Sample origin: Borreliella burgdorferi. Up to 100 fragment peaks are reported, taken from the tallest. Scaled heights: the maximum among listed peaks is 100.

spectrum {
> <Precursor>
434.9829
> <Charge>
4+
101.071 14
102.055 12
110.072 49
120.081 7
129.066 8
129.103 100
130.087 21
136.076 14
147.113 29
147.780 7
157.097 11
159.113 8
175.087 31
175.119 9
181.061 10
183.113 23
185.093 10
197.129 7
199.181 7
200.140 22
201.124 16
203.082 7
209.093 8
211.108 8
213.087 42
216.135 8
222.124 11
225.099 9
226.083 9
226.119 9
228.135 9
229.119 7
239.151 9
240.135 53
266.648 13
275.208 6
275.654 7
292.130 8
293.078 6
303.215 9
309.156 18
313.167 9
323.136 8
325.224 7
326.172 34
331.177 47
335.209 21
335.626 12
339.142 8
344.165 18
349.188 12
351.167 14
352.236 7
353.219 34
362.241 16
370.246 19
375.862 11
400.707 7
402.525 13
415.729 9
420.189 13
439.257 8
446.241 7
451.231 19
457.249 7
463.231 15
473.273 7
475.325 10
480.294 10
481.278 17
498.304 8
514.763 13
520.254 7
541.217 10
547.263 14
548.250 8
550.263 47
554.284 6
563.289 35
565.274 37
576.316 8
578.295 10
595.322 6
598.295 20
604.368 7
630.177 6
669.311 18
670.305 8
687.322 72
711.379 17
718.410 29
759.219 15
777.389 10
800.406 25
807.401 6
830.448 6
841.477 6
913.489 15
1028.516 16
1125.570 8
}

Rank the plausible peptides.
QKIQNPDLIHSNW[Oxidation]K
Match confidence: 0.99

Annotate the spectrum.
{"147.113": "y1", "349.188": "y2", "463.231": "y3", "550.263": "y4", "687.322": "y5", "344.165": "y5²⁺", "800.406": "y6", "400.707": "y6²⁺", "913.489": "y7", "457.249": "y7²⁺", "1028.516": "y8", "514.763": "y8²⁺", "1125.570": "y9", "563.289": "y9²⁺", "375.862": "y9³⁺", "370.246": "b3", "498.304": "b4", "129.103": "y1-H2O", "130.087": "y1-NH3", "331.177": "y2-H2O", "669.311": "y5-H2O", "554.284": "y9-H2O²⁺", "239.151": "b2-H2O", "240.135": "b2-NH3", "120.081": "b2-H2O²⁺", "352.236": "b3-H2O", "353.219": "b3-NH3", "480.294": "b4-H2O", "481.278": "b4-NH3", "595.322": "b5-NH3", "807.401": "b7-NH3", "101.071": "a1", "326.172": "int. PDL", "339.142": "int. HSN", "439.257": "int. PDLI", "541.217": "int. HSNW[Oxidation]", "576.316": "int. PDLIH", "110.072": "H immonium", "670.305": "y5-H2O 13C"}

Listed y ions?
y1, y2, y3, y4, y5, y6, y7, y8 and y9.

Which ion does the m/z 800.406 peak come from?
The signal at m/z 800.406 is annotated y6: the last 6 residues (IHSNWK), charge 1+.